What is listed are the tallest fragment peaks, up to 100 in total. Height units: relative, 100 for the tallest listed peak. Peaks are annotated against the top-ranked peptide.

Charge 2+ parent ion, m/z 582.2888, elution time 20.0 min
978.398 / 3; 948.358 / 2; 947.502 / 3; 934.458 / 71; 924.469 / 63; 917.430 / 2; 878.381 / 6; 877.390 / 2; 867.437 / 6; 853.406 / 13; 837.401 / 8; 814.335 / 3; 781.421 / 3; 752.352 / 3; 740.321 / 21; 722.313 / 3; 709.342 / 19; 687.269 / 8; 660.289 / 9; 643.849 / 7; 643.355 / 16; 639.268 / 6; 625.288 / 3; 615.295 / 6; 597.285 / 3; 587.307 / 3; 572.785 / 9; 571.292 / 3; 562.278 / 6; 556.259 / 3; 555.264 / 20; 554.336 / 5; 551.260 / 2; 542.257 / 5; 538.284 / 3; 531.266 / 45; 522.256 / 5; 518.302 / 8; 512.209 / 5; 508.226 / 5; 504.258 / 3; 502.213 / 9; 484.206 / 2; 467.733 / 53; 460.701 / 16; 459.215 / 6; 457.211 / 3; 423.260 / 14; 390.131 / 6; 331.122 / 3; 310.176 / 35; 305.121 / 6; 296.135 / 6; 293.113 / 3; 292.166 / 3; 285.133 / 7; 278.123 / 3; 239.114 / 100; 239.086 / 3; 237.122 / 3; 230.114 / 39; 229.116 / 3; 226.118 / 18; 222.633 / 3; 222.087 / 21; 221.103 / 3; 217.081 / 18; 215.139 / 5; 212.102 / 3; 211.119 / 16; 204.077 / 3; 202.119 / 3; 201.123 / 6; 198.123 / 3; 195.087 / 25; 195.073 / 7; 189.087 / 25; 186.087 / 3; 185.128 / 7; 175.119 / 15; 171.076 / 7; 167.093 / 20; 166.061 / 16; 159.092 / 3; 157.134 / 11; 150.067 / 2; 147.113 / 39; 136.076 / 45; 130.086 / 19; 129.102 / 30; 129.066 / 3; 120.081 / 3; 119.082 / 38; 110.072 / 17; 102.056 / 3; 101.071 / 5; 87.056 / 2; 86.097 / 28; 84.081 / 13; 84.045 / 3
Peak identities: {"y1": 175.119, "y4": 562.278, "y5": 709.342, "y6": 837.401, "y7": 934.458, "y7^2": 467.733, "b2": 230.114, "y7-NH3": 917.430, "y7-NH3^2": 459.215, "b2-H2O": 212.102, "a2": 202.119, "Imm-Q-NH3": 84.045, "Imm-Q": 101.071, "Imm-F": 120.081}
Top hit: TQPQFQQMR
Probability: 90%
Modifications: none
Chemical formula: C49H78N16O15S
Bond coverage: 5 of 8
Species: Psylliodes chrysocephalus
Precursor neutral mass: 1162.563 Da

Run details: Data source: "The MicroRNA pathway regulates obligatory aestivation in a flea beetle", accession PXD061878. The sample is from Psylliodes chrysocephalus. Sample details: material: whole body, adult females (pool of 4). Proteolytic enzyme: trypsin. Fragmentation: HCD; instrument: Q Exactive.